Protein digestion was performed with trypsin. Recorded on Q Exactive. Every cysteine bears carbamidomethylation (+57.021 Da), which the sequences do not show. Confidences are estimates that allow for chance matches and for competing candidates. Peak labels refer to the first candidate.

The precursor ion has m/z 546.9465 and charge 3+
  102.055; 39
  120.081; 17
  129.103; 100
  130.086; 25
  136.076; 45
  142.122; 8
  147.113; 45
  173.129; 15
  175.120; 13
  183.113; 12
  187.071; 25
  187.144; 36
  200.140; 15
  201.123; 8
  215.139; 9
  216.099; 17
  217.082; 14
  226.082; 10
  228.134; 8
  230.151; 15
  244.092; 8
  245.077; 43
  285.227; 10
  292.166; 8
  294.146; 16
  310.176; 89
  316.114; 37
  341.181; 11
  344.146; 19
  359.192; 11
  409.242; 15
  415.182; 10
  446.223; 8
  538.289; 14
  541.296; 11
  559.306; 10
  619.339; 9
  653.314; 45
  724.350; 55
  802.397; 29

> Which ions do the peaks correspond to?
102.055: imm E, 129.103: y1-H2O+, 130.086: y1-NH3+, 136.076: imm Y, 147.113: y1+, 173.129: int(SI-CO), 183.113: int(SI-H2O), 187.071: int(AD), 200.140: int(NL-CO), 201.123: int(SI), 216.099: int(EN-CO), 217.082: int(ES), 226.082: int(EN-H2O), 228.134: int(NL), 230.151: b2+, 244.092: int(EN), 245.077: int(DE), 292.166: y2-H2O+, 310.176: y2+, 316.114: int(ADE), 341.181: b3-H2O+, 344.146: int(DEV), 359.192: b3+, 409.242: y3+, 415.182: int(ADEV), 446.223: b4+, 538.289: y4+, 541.296: b5-H2O+, 559.306: b5+, 653.314: y5+, 724.350: y6+, 802.397: b7+

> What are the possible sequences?
TKESIENLADEVYK (prob. 99%)

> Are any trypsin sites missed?
It contains 1, located after K2.

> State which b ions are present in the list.
b2, b3, b4, b5 and b7.